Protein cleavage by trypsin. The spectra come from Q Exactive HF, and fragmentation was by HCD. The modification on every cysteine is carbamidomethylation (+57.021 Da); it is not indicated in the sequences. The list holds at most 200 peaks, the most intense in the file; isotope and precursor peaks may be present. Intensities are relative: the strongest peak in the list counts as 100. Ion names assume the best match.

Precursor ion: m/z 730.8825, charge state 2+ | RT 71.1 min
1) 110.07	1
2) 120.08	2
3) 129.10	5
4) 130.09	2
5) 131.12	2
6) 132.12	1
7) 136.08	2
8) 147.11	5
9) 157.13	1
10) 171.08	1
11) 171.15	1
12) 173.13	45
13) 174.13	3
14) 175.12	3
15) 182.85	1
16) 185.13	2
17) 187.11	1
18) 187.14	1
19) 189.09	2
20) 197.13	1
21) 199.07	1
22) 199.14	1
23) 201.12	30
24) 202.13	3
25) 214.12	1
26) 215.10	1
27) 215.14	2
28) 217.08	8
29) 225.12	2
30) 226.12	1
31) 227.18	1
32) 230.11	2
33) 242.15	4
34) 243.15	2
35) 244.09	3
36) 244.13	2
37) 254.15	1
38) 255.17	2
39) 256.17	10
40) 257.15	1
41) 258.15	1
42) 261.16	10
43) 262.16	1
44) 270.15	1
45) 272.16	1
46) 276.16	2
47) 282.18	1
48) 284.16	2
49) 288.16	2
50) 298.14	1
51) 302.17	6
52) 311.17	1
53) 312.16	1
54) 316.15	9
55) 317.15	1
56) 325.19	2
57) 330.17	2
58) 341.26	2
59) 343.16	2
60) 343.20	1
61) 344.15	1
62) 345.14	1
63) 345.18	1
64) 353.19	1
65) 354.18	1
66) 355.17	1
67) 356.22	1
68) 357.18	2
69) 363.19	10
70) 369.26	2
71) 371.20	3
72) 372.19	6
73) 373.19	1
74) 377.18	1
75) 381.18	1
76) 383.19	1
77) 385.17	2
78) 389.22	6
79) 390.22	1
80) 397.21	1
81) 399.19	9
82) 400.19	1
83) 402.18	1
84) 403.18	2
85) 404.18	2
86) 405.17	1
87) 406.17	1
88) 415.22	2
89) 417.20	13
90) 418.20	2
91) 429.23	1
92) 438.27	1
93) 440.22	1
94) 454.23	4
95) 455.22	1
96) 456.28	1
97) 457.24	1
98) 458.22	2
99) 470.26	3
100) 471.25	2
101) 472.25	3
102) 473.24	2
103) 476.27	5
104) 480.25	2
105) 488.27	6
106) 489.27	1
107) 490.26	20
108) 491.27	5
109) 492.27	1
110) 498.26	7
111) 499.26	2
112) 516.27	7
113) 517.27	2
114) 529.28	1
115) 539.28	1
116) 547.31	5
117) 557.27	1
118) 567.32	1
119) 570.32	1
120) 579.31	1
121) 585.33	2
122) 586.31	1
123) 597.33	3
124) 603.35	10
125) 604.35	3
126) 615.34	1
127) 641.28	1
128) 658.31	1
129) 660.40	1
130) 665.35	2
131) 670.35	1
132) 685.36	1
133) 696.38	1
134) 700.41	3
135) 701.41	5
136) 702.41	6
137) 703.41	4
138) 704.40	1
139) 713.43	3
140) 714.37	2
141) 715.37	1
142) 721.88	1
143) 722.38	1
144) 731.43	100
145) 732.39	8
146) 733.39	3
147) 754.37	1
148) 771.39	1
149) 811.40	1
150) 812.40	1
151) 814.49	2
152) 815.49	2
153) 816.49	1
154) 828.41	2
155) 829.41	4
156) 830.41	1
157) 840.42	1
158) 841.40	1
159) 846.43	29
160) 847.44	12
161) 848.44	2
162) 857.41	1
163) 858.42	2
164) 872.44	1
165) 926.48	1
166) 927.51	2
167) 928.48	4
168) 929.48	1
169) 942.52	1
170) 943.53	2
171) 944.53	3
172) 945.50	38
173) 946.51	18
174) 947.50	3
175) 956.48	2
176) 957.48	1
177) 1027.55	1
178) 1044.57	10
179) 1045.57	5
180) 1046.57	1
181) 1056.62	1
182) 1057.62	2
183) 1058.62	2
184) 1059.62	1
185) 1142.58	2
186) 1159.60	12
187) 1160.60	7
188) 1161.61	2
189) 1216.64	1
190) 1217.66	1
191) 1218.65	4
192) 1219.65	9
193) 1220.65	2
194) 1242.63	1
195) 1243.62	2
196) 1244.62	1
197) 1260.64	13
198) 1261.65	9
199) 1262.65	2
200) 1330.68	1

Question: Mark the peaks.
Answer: 147.11 is y1 +K, 261.16 is y2 +N, 389.22 is y3 +Q, 490.26 is y4 +T, 603.35 is y5 +L, 846.43 is y7 +NE, 945.50 is y8 +V, 1044.57 is y9 +V, 1159.60 is y10 +D, 1260.64 is y11 +T, 201.12 is b2 +SL, 302.17 is b3 +T, 417.20 is b4 +D, 516.27 is b5 +V, 615.34 is b6 +V, 858.42 is b8 +NE, 129.10 is y1-H2O, 130.09 is y1-NH3, 244.13 is y2-NH3, 371.20 is y3-H2O, 372.19 is y3-NH3, 473.24 is y4-NH3, 585.33 is y5-H2O, 714.37 is y6-H2O, 829.41 is y7-NH3, 928.48 is y8-NH3, 1027.55 is y9-NH3, 1142.58 is y10-NH3, 1242.63 is y11-H2O, 1243.62 is y11-NH3, 284.16 is b3-H2O, 399.19 is b4-H2O, 498.26 is b5-H2O, 597.33 is b6-H2O, 840.42 is b8-H2O, 841.40 is b8-NH3, 173.13 is a2, 488.27 is a5, 721.88 is p-H2O^2, 722.38 is p-NH3^2, 171.15 is internal-VV-CO, 187.11 is internal-DV-CO, 187.14 is internal-LT-CO, 189.09 is internal-TD-CO, 197.13 is internal-LT-H2O, 199.07 is internal-TD-H2O, 199.14 is internal-VV, 214.12 is internal-VN, 215.10 is internal-DV, 215.14 is internal-LT, 217.08 is internal-TD, 230.11 is internal-TQ, 244.09 is internal-NE, 298.14 is internal-TDV-H2O, 312.16 is internal-LTD-H2O, 316.15 is internal-TDV, 330.17 is internal-LTD, 343.16 is internal-VNE, 344.15 is internal-TQN, 357.18 is internal-NEL, 415.22 is internal-TDVV, 429.23 is internal-LTDV, 457.24 is internal-LTQN, 174.13 is a2 isotope, 202.13 is b2 isotope, 262.16 is y2 isotope, 317.15 is internal-TDV isotope, 373.19 is y3-NH3 isotope, 390.22 is y3 isotope, 418.20 is b4 isotope, 489.27 is a5 isotope, 491.27 is y4 isotope, 492.27 is y4 2nd isotope, 499.26 is b5-H2O isotope, 517.27 is b5 isotope, 604.35 is y5 isotope, 715.37 is y6-H2O isotope, 830.41 is y7-NH3 isotope, 847.44 is y7 isotope, 848.44 is y7 2nd isotope, 929.48 is y8-NH3 isotope, 946.51 is y8 isotope, 947.50 is y8 2nd isotope, 1045.57 is y9 isotope, 1046.57 is y9 2nd isotope, 1160.60 is y10 isotope, 1161.61 is y10 2nd isotope, 1244.62 is y11-NH3 isotope, 1261.65 is y11 isotope, 1262.65 is y11 2nd isotope

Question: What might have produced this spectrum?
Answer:
1. SLTDVVNELTQNK (0.99)